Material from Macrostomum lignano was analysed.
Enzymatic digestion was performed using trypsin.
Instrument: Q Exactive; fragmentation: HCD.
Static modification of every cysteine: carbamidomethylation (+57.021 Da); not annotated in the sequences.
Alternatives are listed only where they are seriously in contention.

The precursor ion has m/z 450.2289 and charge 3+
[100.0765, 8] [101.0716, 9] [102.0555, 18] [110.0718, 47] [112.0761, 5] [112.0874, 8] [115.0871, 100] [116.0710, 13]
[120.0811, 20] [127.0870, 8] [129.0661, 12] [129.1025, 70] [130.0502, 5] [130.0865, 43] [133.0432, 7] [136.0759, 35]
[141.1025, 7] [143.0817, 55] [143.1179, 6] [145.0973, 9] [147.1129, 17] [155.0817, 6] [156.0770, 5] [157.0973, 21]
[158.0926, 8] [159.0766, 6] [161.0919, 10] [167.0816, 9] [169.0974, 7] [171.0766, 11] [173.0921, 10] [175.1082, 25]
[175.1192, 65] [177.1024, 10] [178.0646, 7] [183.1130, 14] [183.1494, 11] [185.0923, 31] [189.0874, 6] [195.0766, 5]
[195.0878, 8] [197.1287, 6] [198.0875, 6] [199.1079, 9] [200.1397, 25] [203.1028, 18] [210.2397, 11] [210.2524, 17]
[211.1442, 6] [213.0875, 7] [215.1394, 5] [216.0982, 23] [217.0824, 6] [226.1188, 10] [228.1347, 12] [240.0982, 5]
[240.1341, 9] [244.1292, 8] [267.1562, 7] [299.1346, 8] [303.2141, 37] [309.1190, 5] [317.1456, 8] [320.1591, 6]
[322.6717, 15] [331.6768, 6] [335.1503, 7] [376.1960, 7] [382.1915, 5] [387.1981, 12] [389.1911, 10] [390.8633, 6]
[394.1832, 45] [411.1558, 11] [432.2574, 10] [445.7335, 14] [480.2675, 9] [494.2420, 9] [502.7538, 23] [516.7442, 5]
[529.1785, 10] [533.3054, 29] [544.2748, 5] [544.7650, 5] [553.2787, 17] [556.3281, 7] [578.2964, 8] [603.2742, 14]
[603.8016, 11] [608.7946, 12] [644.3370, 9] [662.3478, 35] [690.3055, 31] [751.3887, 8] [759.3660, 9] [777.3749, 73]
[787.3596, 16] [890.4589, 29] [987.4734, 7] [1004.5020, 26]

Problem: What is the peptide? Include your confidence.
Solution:
* AATTNLDETEKR	99%

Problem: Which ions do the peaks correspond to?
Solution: 115.09: a2, 777.37: y6, 175.12: y1, 143.08: b2, 303.21: y2, 662.35: y5, 890.46: y7, 533.31: y4, 1004.50: y8, 502.75: y8++, 102.06: imm(E), 553.28: y9++, 322.67: y5-H2O++, 445.73: y7++, 603.80: y10++, 432.26: y3, 226.12: b3-H2O, 389.19: y6++, 494.24: y8-NH3++, 644.34: y5-H2O, 759.37: y6-H2O, 317.15: int(TTN), 299.13: int(TTN-H2O), 112.09: imm(R-NH3), 158.09: y1-NH3, 244.13: b3, 987.47: y8-NH3, 267.16: y4++, 331.68: y5++, 544.27: y9-H2O++, 544.77: y9-NH3++

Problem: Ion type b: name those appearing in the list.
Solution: b2 and b3.

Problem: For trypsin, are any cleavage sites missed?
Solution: missed=1; after K11.

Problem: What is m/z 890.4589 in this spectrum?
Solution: At m/z 890.4589 the ion is y7, which denotes the last 7 residues (LDETEKR), charge 1+.

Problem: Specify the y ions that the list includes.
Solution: y1, y2, y3, y4, y5, y6, y7, y8, y9 and y10.